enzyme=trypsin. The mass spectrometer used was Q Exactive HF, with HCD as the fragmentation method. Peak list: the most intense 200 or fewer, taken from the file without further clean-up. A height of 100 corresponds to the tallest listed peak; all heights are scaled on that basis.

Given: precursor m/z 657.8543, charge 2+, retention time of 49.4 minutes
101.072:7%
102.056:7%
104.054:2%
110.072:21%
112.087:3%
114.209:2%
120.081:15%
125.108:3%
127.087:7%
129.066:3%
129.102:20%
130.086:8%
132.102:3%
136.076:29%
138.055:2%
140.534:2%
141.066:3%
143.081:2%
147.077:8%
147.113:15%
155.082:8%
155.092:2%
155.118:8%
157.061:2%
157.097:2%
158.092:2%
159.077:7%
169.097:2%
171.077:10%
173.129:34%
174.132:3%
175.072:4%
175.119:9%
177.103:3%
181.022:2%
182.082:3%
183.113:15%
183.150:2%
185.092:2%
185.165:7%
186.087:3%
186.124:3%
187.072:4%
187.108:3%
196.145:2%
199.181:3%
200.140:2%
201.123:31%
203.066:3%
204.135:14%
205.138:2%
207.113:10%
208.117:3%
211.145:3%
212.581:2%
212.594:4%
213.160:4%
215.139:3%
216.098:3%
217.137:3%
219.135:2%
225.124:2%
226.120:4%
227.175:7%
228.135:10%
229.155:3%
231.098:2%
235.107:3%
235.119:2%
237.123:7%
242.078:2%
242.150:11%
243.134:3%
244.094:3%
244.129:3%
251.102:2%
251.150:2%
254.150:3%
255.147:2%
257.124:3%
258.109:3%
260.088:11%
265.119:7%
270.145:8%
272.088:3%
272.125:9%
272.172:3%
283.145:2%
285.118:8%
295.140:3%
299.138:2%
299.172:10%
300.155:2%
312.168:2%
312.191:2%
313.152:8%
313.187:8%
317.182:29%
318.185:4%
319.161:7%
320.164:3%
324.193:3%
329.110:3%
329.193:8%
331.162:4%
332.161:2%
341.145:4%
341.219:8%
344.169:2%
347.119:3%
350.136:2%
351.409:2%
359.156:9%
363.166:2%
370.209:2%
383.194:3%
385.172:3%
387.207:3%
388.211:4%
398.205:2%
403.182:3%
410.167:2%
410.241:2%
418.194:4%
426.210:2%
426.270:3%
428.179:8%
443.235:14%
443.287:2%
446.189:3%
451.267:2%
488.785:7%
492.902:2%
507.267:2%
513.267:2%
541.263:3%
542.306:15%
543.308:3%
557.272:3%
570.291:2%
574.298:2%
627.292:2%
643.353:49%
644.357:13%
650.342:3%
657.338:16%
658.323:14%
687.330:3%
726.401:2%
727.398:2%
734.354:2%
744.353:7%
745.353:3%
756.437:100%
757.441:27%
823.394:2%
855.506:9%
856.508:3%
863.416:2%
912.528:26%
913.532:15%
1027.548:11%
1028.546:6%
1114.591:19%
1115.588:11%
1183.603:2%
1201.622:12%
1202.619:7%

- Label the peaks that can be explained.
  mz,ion
175.12,y1 +R
272.17,y2 +P
329.19,y3 +G
443.24,y4 +N
542.31,y5 +V
643.35,y6 +T
756.44,y7 +L
855.51,y8 +V
912.53,y9 +G
1027.55,y10 +D
1114.59,y11 +S
1201.62,y12 +S
201.12,b2 +LS
403.18,b4 +SD
158.09,y1-NH3
255.15,y2-NH3
312.17,y3-NH3
426.21,y4-NH3
370.21,y7-NH3++
1183.60,y12-H2O
183.11,b2-H2O
270.15,b3-H2O
385.17,b4-H2O
541.26,b6-H2O
173.13,a2
127.09,internal-GP-CO
129.10,internal-GV-CO
147.08,internal-SS-CO
155.08,internal-GP
157.06,internal-SS-H2O
157.10,internal-GV
175.07,internal-SS
185.17,internal-VL-CO
203.07,internal-SD
213.16,internal-VL
215.14,internal-LT
242.08,internal-SDG-H2O
260.09,internal-SDG
272.13,internal-DGV
347.12,internal-SSDG
359.16,internal-SDGV
112.09,Imm-R-NH3
174.13,a2 13C
543.31,y5 13C
644.36,y6 13C
757.44,y7 13C
856.51,y8 13C
913.53,y9 13C
1028.55,y10 13C
1115.59,y11 13C
1202.62,y12 13C

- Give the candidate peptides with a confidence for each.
  * LSSDGVLTVNGPR (confidence 99%)

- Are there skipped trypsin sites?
  There are none.